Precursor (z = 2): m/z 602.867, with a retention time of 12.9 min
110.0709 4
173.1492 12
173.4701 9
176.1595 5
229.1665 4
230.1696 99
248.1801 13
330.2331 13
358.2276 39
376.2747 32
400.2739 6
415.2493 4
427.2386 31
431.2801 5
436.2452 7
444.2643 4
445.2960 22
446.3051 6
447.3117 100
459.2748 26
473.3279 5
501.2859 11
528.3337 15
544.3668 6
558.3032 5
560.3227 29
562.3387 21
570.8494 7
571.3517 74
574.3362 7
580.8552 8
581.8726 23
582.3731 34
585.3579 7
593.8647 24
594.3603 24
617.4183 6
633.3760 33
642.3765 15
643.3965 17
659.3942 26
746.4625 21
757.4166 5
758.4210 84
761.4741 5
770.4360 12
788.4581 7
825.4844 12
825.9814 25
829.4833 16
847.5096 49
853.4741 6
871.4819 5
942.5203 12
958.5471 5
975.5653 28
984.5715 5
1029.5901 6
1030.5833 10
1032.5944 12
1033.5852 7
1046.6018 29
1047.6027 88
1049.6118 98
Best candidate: [TMT6plex]-QTLADAK[TMT6plex]
Probability: 0.99
Modifications: a TMT 6/10/11-plex tag on the N-terminus and a TMT 6/10/11-plex tag on K7
Backbone bonds with an ion: 6 of 6
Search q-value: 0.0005
Taxon: Chaetomium thermophilum
Measured neutral mass: 1203.719 Da
Residues the ladder does not order: none
Interpreted peaks: cleaved tag at 230.1696; a1 at 330.2331; b1 at 358.2276; y1 at 376.2747; y6-H2O^2 at 415.2493; a2 at 431.2801; y2 at 447.3117; b2 at 459.2748; a3 at 544.3668; y3 at 562.3387; prec-H2O^2 at 593.8647; prec-NH3^2 at 594.3603; y4 at 633.3760; b4 at 643.3965; y5 at 746.4625; b5 at 758.4210; y6 at 847.5096

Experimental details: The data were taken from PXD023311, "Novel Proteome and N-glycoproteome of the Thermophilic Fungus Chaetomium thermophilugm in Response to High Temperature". Source species: Thermochaetoides thermophila. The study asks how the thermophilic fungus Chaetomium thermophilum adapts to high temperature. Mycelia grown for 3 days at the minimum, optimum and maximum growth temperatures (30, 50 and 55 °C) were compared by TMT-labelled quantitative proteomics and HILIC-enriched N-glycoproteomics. Experimental condition: strain: CGMCC 3.17990; material: mycelium; medium: CCM medium; time: 3 days growth; temperature: 30, 50 and 55 °C mixed in one TMT set; fraction: 18. The digest was prepared with trypsin. The measurements used Q Exactive Plus as the mass spectrometer and HCD for fragmentation.